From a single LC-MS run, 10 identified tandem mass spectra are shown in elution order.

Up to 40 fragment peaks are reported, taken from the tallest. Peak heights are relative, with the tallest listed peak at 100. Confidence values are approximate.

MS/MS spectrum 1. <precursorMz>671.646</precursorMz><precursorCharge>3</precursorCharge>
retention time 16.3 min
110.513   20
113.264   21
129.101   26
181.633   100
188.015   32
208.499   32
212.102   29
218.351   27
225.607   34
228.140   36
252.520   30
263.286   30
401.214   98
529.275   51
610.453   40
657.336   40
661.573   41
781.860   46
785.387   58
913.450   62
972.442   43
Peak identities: 401.214 y3, 529.275 y4, 657.336 y5, 785.387 y6, 913.450 y7, 972.442 b8
Leading candidate: KLEEDDNQQQQQQPER
ID confidence: highly likely
Monoisotopic mass: 2011.9195 Da
Neutral mass: 2011.916 Da
Residues whose order the peaks leave open: K1-Q8, P14-R16

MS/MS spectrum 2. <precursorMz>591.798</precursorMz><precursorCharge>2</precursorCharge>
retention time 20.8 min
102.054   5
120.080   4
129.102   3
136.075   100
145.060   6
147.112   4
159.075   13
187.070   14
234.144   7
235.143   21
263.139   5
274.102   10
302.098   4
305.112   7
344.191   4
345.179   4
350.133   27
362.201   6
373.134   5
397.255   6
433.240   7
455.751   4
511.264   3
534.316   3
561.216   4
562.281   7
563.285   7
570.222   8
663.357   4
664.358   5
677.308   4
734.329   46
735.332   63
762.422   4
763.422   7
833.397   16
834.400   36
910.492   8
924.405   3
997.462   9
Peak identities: 147.112 y1, 397.255 y3, 534.316 y4, 663.357 y5, 762.422 y6, 145.060 b2, 274.102 b3, 129.102 y1-18, 102.054 imm E, 120.080 imm F
Leading candidate: SGEFVEHHLK
ID confidence: highly likely
Monoisotopic mass: 1181.5829 Da
Neutral mass: 1181.581 Da
Residues whose order the peaks leave open: S1-G2, H8-L9
Likely co-fragmented peptide: DAYVGDEAQSK (2+, m/z 591.77): 187.070 b2, 234.144 y2, 350.133 b3, 362.201 y3, 433.240 y4, 562.281 y5, 677.308 y6, 734.329 y7, 833.397 y8

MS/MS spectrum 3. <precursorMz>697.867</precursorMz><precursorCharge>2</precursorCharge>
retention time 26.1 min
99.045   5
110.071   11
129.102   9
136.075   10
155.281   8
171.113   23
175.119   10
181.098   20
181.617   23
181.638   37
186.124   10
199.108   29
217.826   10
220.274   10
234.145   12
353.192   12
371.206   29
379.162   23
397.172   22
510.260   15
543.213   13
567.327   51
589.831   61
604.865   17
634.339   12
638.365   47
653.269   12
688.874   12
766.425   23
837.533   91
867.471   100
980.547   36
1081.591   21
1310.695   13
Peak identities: 234.145 y2, 371.206 y3, 567.327 y5, 638.365 y6, 766.425 y7, 867.471 y8, 980.547 y9, 1081.591 y10, 589.831 y11^2, 129.102 y1-18, 353.192 y3-18, 397.172 b4-18, 510.260 b5-18, 688.874 parent-18^2, 171.113 internal-PT-28, 181.098 internal-PT-18, 199.108 internal-PT, 110.071 imm H
Leading candidate: ESPTITQAPVHSK
ID confidence: almost certain
Monoisotopic mass: 1393.7201 Da
Neutral mass: 1393.719 Da
Residues whose order the peaks leave open: E1-S2, P9-V10, S12-K13

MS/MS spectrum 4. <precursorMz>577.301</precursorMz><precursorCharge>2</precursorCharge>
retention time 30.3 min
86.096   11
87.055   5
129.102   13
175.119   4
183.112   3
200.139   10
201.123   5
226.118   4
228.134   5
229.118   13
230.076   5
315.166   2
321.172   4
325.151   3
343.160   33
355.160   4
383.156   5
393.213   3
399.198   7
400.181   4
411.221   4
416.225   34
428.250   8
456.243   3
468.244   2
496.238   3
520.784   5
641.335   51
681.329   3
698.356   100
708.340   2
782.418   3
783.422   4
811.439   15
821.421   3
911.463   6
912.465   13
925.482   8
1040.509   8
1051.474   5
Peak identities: 175.119 y1, 416.225 y4, 641.335 y6, 321.172 y6^2, 698.356 y7, 811.439 y8, 925.482 y9, 1040.509 y10, 229.118 b2, 343.160 b3, 456.243 b4, 399.198 y4-17, 681.329 y7-17, 325.151 b3-18, 496.238 b5-17, 201.123 a2, 315.166 a3, 428.250 a4, 200.139 internal-NL-28, 226.118 internal-PQ, 228.134 internal-NL, 230.076 internal-DN, 400.181 internal-DNLG, 86.096 imm L/I, 87.055 imm N
Leading candidate: LDNLGPQPGSR
ID confidence: almost certain
Monoisotopic mass: 1152.5887 Da
Neutral mass: 1152.587 Da
Residues whose order the peaks leave open: P6-Q7, P8-S10

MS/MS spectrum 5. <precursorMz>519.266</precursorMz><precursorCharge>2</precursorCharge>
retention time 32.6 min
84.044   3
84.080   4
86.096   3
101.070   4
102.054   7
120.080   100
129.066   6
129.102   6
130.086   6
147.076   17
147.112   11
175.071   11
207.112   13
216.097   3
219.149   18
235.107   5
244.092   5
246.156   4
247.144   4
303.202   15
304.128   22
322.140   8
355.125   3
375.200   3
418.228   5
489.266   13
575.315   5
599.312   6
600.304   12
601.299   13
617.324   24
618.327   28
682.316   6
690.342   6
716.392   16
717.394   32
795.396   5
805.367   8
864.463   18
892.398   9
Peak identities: 147.112 y1, 303.202 y3, 418.228 y4, 489.266 y5, 617.324 y6, 716.392 y7, 175.071 b2, 322.140 b3, 129.102 y1-18, 130.086 y1-17, 599.312 y6-18, 304.128 b3-18, 147.076 a2, 207.112 internal-SF-28, 219.149 internal-FV-28, 235.107 internal-SF, 244.092 internal-ADG, 247.144 internal-FV, 375.200 internal-FVQ, 84.044 imm Q-17, 84.080 imm K-17, 101.070 imm Q, 120.080 imm F
Leading candidate: SSFVQADGVK
ID confidence: almost certain
Monoisotopic mass: 1036.5189 Da
Neutral mass: 1036.517 Da
Residues whose order the peaks leave open: G8-V9

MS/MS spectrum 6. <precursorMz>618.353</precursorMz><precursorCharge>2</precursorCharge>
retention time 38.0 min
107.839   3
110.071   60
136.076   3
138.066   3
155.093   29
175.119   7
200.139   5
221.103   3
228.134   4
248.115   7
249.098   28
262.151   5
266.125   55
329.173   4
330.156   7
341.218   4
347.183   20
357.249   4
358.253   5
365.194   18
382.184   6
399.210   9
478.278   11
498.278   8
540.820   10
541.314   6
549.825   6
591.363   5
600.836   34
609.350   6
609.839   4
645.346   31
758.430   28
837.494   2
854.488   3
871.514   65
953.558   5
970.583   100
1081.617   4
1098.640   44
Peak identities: 175.119 y1, 262.151 y2, 399.210 y3, 498.278 y4, 645.346 y5, 758.430 y6, 871.514 y7, 970.583 y8, 1098.640 y9, 549.825 y9^2, 266.125 b2, 365.194 b3, 478.278 b4, 591.363 b5, 837.494 b7, 382.184 y3-17, 854.488 y7-17, 953.558 y8-17, 1081.617 y9-17, 540.820 y9-18^2, 541.314 y9-17^2, 248.115 b2-18, 249.098 b2-17, 347.183 b3-18, 609.350 parent-18^2, 609.839 parent-17^2, 200.139 internal-QV-28, 228.134 internal-QV, 341.218 internal-QVL, 110.071 imm H
Leading candidate: HQVLIFVHSR
ID confidence: almost certain
Monoisotopic mass: 1234.6935 Da
Neutral mass: 1234.691 Da
Residues whose order the peaks leave open: none

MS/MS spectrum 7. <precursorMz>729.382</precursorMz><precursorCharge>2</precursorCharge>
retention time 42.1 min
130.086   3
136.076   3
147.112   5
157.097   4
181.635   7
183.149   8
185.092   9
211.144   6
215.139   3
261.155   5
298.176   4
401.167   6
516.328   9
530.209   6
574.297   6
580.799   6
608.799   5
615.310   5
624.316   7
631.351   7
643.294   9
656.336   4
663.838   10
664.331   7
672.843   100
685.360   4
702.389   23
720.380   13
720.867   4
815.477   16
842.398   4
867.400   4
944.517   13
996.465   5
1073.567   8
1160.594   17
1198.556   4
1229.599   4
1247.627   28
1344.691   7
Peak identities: 147.112 y1, 261.155 y2, 516.328 y4, 631.351 y5, 702.389 y6, 815.477 y7, 944.517 y8, 1073.567 y9, 1160.594 y10, 580.799 y10^2, 1247.627 y11, 624.316 y11^2, 1344.691 y12, 672.843 y12^2, 211.144 b2, 298.176 b3, 643.294 b6, 656.336 b12^2, 130.086 y1-17, 685.360 y6-17, 1229.599 y11-18, 615.310 y11-18^2, 663.838 y12-18^2, 664.331 y12-17^2, 183.149 a2, 720.380 parent-18^2, 720.867 parent-17^2, 157.097 internal-PS-28, 185.092 internal-PS, 401.167 internal-PSSE, 530.209 internal-PSSEE
Leading candidate: IPSSEEIADRVNK
ID confidence: almost certain
Monoisotopic mass: 1456.7522 Da
Neutral mass: 1456.749 Da
Residues whose order the peaks leave open: R10-V11

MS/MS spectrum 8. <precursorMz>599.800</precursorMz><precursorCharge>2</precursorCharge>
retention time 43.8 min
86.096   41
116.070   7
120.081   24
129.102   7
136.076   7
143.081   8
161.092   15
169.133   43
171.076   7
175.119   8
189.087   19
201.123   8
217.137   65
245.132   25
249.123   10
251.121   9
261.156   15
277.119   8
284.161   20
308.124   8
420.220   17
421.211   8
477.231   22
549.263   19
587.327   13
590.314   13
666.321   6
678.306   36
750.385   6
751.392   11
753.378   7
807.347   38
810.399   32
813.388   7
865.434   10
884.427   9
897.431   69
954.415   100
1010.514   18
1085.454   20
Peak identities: 261.156 y2, 477.231 y4, 590.314 y5, 753.378 y6, 810.399 y7, 897.431 y8, 1010.514 y9, 189.087 b2, 129.102 y1-18, 171.076 b2-18, 284.161 b3-18, 161.092 a2, 308.124 internal-SGY, 421.211 internal-ISGY, 86.096 imm L/I, 136.076 imm Y
Leading candidate: STISGYISENK
ID confidence: almost certain
Monoisotopic mass: 1197.5877 Da
Neutral mass: 1197.585 Da
Residues whose order the peaks leave open: S1-T2, S8-E9, N10-K11
Likely co-fragmented peptide: IMFEEEGTSR (2+, m/z 599.77): 175.119 y1, 245.132 b2, 420.220 y4, 549.263 y5, 678.306 y6, 807.347 y7, 954.415 y8, 1085.454 y9

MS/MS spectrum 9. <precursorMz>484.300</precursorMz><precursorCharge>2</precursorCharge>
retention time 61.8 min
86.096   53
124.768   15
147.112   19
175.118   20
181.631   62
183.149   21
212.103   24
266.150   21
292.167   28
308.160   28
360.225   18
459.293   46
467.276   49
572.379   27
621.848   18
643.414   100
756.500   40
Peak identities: 147.112 y1, 360.225 y3, 459.293 y4, 572.379 y5, 643.414 y6, 756.500 y7, 212.103 b2, 308.160 b3-17, 86.096 imm L/I
Leading candidate: NPLAIVNVK
ID confidence: almost certain
Monoisotopic mass: 966.5862 Da
Neutral mass: 966.585 Da
Residues whose order the peaks leave open: N1-P2, N7-V8

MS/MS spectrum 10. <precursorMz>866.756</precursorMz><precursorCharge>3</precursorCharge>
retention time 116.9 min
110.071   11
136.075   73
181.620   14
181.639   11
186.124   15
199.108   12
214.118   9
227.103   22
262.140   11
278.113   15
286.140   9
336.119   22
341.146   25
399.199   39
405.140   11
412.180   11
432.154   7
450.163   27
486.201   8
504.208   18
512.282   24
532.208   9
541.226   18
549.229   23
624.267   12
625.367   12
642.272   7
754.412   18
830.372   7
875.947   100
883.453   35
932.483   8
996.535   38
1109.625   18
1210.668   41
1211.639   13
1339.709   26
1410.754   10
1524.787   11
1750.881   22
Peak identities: 262.140 y2, 399.199 y3, 512.282 y4, 625.367 y5, 754.412 y6, 883.453 y7, 996.535 y8, 1109.625 y9, 1210.668 y10, 1339.709 y11, 1410.754 y12, 1524.787 y13, 1750.881 y15, 875.947 y15^2, 932.483 y16^2, 336.119 b3, 450.163 b4, 549.229 b5, 432.154 b4-18, 532.208 b5-17, 830.372 b8-18, 186.124 internal-NV-28, 199.108 internal-PE-28, 214.118 internal-NV, 227.103 internal-PE, 278.113 internal-YN, 286.140 internal-VEG, 341.146 internal-PEN, 412.180 internal-PENA, 541.226 internal-PENAE, 642.272 internal-PENAET, 110.071 imm H, 136.075 imm Y
Leading candidate: DGYNVEGLPENAETLIEEIIHDK
ID confidence: almost certain
Monoisotopic mass: 2597.2497 Da
Neutral mass: 2597.246 Da
Residues whose order the peaks leave open: D1-Y3, E6-G7, P9-E10, D22-K23

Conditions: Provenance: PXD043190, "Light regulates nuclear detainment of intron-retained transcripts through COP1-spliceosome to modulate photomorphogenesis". The material is from Arabidopsis thaliana. The sample: genotype: DCS3 overexpression (HA tag); treatment: immunoprecipitation bait DCS3 (HA tag). The digesting enzyme was trypsin. Peptides were fragmented with HCD and the spectra were recorded on Orbitrap Fusion.